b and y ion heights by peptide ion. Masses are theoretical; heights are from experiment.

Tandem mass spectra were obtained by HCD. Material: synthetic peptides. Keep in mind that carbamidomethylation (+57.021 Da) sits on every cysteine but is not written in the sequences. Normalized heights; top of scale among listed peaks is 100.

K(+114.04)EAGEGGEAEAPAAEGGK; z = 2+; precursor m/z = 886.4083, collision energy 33
147.113 3 y1
204.134 5 y2
261.156 24 y3
372.188 24 b2
390.198 16 y4
443.225 24 b3
461.235 18 y5
500.246 6 b4
532.273 6 y6
572.267 4 y13²⁺
629.325 100 y7
686.310 5 b6
700.362 35 y8
700.818 1 y16²⁺
743.332 4 b7
829.405 28 y9
872.374 6 b8
900.442 20 y10
943.412 5 b9
1029.485 7 y11
1072.454 8 b10
1086.506 11 y12
1143.528 48 y13
1272.570 7 y14
1311.581 3 b13
1329.592 21 y15
1382.618 5 b14
1400.629 28 y16
1511.661 3 b15
1529.671 5 y17

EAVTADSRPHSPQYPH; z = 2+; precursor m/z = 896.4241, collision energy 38
156.077 84 y1
201.087 30 b2
253.130 100 y2
300.155 6 b3
401.203 2 b4
416.193 10 y3
532.760 2 b10²⁺
576.276 3 b11²⁺
603.294 4 y10²⁺
641.304 10 y5
688.831 9 b13²⁺
728.336 2 y6
830.400 15 b8
962.448 3 y8
1064.512 7 b10
1151.544 10 b11
1205.581 6 y10
1248.597 2 b12
1320.608 4 y11
1376.655 9 b13
1391.645 3 y12
1492.693 6 y13
1539.719 8 b14

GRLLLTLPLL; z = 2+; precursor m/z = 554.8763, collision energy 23
132.102 5 y1
245.186 2 y2
342.239 64 y3
384.261 8 b7²⁺
432.787 40 b8²⁺
455.323 5 y4
489.329 8 b9²⁺
553.382 4 b5
654.430 8 b6
767.514 100 b7
977.651 14 b9

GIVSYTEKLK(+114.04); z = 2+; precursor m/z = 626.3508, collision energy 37
171.113 67 b2
261.156 19 y1
270.181 18 b3
357.213 7 b4
374.240 4 y2
502.335 49 y3
520.277 11 b5
631.377 28 y4
732.425 69 y5
895.488 44 y6
982.520 100 y7
1081.589 23 y8

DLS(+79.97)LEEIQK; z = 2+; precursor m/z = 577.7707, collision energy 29
147.113 76 y1
229.118 43 b2
275.171 28 y2
388.255 20 y3
517.298 36 y4
520.257 26 y8²⁺
646.341 100 y5
759.425 49 y6
926.423 78 y7

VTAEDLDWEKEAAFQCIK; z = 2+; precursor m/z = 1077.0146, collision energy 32
147.113 34 y1
201.123 50 b2
260.197 35 y2
272.160 9 b3
401.203 32 b4
420.228 100 y3
516.230 53 b5
547.787 6 y9²⁺
548.286 49 y4
612.308 3 y10²⁺
629.314 17 b6
658.804 7 b11²⁺
694.322 6 b12²⁺
695.354 74 y5
705.348 17 y11²⁺
729.841 3 b13²⁺
744.341 42 b7
762.861 9 y12²⁺
766.392 65 y6
803.375 6 b14²⁺
819.403 20 y13²⁺
837.429 84 y7
876.917 19 y14²⁺
930.420 21 b8
941.438 14 y15²⁺
947.420 3 b16²⁺
966.471 75 y8
976.957 26 y16²⁺
1027.480 20 y17²⁺
1059.463 25 b9
1094.566 83 y9
1187.558 10 b10
1223.609 66 y10
1316.600 18 b11
1387.638 17 b12
1409.688 67 y11
1458.675 18 b13
1524.715 48 y12
1605.743 6 b14
1637.799 14 y13
1733.802 6 b15
1752.826 16 y14
1881.869 3 y15
1952.906 4 y16

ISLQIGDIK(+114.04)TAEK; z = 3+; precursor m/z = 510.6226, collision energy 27
147.113 19 y1
201.123 62 b2
276.155 10 y2
314.207 2 b3
345.693 10 y5²⁺
347.193 13 y3
402.235 18 y6²⁺
442.266 37 b4
448.240 51 y4
459.748 9 y7²⁺
488.259 18 y8²⁺
544.801 28 y9²⁺
555.350 8 b5
608.830 36 y10²⁺
612.372 2 b6
665.372 56 y11²⁺
690.378 52 y5
692.378 4 b12²⁺
708.888 100 y12²⁺
727.398 18 b7
803.462 18 y6
840.483 3 b8
918.489 18 y7
975.511 88 y8
1088.595 56 y9
1216.653 7 y10

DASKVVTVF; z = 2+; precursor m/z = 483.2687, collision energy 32
166.086 100 y1
187.071 9 b2
265.155 9 y2
274.103 2 b3
402.198 6 b4
501.267 19 b5
600.335 21 b6
701.383 31 b7
779.466 4 y7
800.451 7 b8